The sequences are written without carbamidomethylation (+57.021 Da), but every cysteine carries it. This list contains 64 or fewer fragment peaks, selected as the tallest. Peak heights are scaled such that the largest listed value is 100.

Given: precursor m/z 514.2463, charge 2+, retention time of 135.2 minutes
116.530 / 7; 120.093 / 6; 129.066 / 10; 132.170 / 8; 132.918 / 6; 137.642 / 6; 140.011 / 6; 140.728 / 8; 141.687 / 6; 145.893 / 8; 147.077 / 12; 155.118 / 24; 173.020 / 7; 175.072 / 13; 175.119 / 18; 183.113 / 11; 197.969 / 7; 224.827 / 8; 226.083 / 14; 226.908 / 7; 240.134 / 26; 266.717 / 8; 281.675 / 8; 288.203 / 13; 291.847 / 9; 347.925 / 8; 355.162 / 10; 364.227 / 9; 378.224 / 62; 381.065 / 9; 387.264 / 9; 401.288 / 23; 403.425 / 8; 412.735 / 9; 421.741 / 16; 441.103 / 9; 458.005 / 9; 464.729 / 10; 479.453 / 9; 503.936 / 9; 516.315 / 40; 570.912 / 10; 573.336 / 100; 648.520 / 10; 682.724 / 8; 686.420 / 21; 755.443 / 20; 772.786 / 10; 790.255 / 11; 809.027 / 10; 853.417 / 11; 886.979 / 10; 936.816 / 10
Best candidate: SSS[Phospho]LGDLLR
Confidence in the match: almost certain
Other contenders: none in contention
Modifications: phosphorylation on S3
Elemental formula: C39H71N12O18P
Monoisotopic mass: 1026.4747 Da
Share of listed intensity explained: 47%
Bond coverage: 7 of 8
From protein: Pleckstrin homology domain-containing family O member 2 (Plekho2, Q8K124)
Position in protein: 393-401
Order not shown by the fragments: none
Ions assigned:
ion	m/z
y1	175.12
y2	288.20
y3	401.29
y4	516.32
y5	573.34
y6	686.42
y7	853.42
b2	175.07
y7-H3PO4	755.44
y7-H3PO4++	378.22
y8-H3PO4++	421.74
a2	147.08

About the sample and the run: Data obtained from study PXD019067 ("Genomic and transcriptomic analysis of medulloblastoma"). The sample material stems from Mus musculus. Recorded for this sample: material: cerebellar neural progenitor cells (primary culture); extract: phosphopeptides. The peptides come from proteins digested with trypsin. The spectra were recorded on LTQ Orbitrap Elite.